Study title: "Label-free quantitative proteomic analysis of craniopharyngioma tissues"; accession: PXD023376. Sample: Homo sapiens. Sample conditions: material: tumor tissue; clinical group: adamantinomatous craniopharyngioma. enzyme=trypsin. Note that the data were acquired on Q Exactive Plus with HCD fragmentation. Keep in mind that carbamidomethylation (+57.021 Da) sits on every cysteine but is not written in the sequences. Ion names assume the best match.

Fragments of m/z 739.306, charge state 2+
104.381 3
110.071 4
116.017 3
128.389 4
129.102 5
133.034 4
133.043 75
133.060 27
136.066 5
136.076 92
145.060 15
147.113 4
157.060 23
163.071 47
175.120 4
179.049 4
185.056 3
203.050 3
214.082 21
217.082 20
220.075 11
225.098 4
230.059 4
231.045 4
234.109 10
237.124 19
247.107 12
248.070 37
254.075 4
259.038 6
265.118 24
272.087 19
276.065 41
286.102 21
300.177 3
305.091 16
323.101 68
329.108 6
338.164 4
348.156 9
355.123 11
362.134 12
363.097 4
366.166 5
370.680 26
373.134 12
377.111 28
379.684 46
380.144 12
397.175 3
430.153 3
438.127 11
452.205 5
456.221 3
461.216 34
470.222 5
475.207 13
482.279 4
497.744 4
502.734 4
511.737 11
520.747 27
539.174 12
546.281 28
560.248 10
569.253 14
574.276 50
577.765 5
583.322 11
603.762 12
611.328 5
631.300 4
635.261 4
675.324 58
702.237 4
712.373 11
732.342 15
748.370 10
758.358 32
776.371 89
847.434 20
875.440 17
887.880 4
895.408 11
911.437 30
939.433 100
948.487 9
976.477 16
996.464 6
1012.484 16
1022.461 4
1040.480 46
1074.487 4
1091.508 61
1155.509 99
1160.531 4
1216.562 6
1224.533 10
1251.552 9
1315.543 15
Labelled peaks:
ion	m/z
y2 +SG	163.071
y3 +C	323.101
y4 +D	438.127
y5 +T	539.174
y6 +Y	702.237
b4	475.207
b5 +V	574.276
b6 +T	675.324
b6 2+	338.164
b7 +T	776.371
b8 +Y	939.433
b8 2+	470.222
b9 +T	1040.480
b9 2+	520.747
b10 +D	1155.509
b11 +C	1315.543
y2-H2O	145.060
y3-H2O	305.091
b6-CH4SO	611.328
b7-CH4SO	712.373
b7-H2O	758.358
b7-H2O 2+	379.684
b8-CH4SO	875.440
b8-H2O 2+	461.216
b9-CH4SO	976.477
b9-H2O	1022.461
b9-H2O 2+	511.737
b10-CH4SO	1091.508
b10-H2O 2+	569.253
a3	300.177
a5	546.281
a8	911.437
a9	1012.484
int. TD	217.082
int. CS-CO	220.075
int. CS-H2O	230.059
int. TY-CO	237.124
int. TY-H2O	247.107
int. CS	248.070
int. TY	265.118
int. DC	276.065
int. M[Oxidation]VT	348.156
int. YTD-H2O	362.134
int. DCS	363.097
int. TTY	366.166
int. TDC	377.111
int. YTD	380.144
imm(C(cam))	133.043
imm(Y)	136.076
Top candidate: RGNM[Oxidation]VTTYTDCSG, 99%
Modifications: oxidation on M4
Elemental formula: C57H92N18O24S2
Backbone bonds with an ion: 8 of 12
Protein's organism: Homo sapiens
Observed mass: 1476.597 Da
Termini: one end was not made by the enzyme